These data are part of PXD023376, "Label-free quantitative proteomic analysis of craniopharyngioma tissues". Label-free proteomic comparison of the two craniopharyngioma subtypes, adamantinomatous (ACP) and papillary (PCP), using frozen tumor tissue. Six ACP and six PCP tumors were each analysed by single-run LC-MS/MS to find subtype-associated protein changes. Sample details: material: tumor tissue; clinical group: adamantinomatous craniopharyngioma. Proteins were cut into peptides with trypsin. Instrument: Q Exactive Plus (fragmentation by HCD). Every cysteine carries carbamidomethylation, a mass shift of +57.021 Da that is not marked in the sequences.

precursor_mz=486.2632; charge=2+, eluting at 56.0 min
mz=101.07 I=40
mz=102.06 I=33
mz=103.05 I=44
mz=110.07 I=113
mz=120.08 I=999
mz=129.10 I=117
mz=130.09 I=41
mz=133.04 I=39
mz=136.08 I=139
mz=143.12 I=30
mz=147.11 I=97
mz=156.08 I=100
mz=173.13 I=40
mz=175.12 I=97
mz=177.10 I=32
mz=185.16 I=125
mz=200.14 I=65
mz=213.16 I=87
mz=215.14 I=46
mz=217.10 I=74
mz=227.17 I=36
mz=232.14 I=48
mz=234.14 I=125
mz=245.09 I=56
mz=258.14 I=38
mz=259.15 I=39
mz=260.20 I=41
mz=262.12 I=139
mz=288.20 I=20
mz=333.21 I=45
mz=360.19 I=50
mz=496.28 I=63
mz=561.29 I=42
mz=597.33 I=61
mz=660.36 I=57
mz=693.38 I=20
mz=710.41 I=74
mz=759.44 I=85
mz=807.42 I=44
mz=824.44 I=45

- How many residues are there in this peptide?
  8 residues long.

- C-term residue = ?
  Lysine, i.e. K.

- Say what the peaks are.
  147.11 is y1 +K, 234.14 is y2 +S, 333.21 is y3 +V, 496.28 is y4 +Y, 597.33 is y5 +T, 710.41 is y6 +L, 824.44 is y7 +N, 262.12 is b2 +FN, 129.10 is y1-18, 130.09 is y1-17, 693.38 is y6-17, 245.09 is b2-17, 215.14 is internal LT, 120.08 is imm. F, 136.08 is imm. Y

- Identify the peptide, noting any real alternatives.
  - FNLTYVSK	near certain

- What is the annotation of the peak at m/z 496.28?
  For m/z 496.28, the assignment is y4: the last 4 residues (YVSK), charge 1+.